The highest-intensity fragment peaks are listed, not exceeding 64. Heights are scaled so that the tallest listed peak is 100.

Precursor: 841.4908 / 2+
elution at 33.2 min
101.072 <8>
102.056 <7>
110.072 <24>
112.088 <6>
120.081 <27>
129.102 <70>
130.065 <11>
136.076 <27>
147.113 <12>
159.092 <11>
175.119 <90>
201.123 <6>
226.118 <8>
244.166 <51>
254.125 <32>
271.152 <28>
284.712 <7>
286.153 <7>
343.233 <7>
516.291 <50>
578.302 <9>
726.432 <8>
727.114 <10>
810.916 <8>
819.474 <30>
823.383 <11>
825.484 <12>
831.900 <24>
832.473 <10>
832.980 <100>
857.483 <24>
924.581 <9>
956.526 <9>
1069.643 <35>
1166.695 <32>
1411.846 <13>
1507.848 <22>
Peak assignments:
175.119	y1+ +R
516.291	y4+ +NVQ
857.483	y7+ +VLE
1069.643	y9+ +IV
1411.846	y12+ +QTI
271.152	b2+ +NR
726.432	b6+
825.484	b7+ +V
1166.695	b10+ +VLE
1507.848	b13+ +NVQ
286.153	y2-NH3+
254.125	b2-NH3+
832.473	prec-H2O++
832.980	prec-NH3++
101.072	imm Q
102.056	imm E
112.088	imm R-NH3
Proposed peptide: NRQTIIVVLENVQR
Reliability: highly likely, 90%
PTMs: none; Formula: C72H128N24O22; Calculated mass: 1680.9635 Da; Precursor error: +2.1 ppm; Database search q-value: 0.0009; Protein's organism: Homo sapiens; Precursor neutral mass: 1680.967 Da; Residues the ladder does not order: N1-R2, Q3-I5, V8-E10, N11-Q13

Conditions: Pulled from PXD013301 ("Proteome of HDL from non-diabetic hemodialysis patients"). Organism(s): Homo sapiens. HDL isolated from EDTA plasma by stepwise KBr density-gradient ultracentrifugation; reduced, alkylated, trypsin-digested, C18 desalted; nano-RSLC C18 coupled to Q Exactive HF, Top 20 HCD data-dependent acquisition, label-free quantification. Sample conditions: material: HDL from plasma; clinical group: hemodialysis, non-diabetic. Digestion protease: trypsin.